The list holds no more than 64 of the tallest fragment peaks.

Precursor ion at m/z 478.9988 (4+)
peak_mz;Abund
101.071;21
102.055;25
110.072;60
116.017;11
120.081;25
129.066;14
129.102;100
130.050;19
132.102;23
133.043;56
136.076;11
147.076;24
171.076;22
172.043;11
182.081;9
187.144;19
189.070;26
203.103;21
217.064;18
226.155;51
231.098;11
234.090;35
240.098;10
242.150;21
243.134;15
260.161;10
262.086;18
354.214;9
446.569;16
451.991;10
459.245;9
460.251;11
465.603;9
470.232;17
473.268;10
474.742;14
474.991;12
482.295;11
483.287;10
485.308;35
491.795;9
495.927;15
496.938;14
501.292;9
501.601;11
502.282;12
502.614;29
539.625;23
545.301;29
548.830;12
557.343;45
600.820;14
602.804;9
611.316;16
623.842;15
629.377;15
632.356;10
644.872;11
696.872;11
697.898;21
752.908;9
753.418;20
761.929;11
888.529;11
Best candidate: C(cam)TEQGSHPKFQKPKQL
Probability: 99%
Mods: carbamidomethylation on C1
Explained intensity: 42%
Bond coverage: 8 of 15
Neutral mass: 1911.966 Da
Order not shown by the fragments: C1-T2, G5-H7, P8-K9, F10-K12, P13-K14
Explained peaks: immonium Q = 101.071 | immonium E = 102.055 | immonium H = 110.072 | immonium F = 120.081 | y1 = 132.102 | a1 = 133.043 | a2 = 234.090 | y2-H2O = 242.150 | y2-NH3 = 243.134 | y2 = 260.161 | b2 = 262.086 | int(QKP) = 354.214 | y12+++ = 465.603 | precursor-NH3++++ = 474.742 | precursor-NH3++++ 13C = 474.991 | y4 = 485.308 | y9-NH3++ = 548.830 | y9++ = 557.343 | int(PKFQK) = 629.377 | y12++ = 697.898 | y13-NH3++ = 753.418 | y13++ = 761.929 | y7 = 888.529

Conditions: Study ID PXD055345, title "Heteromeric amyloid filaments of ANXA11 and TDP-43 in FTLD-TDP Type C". The sample material stems from Homo sapiens. The sample: material: prefrontal cortex, sarkosyl-insoluble filament extract; clinical group: FTLD-TDP type C; extract: sarkosyl-insoluble, chymotrypsin digest; fraction: 3. enzyme=chymotrypsin. Fragmentation was carried out by HCD, with Q Exactive Plus as the instrument.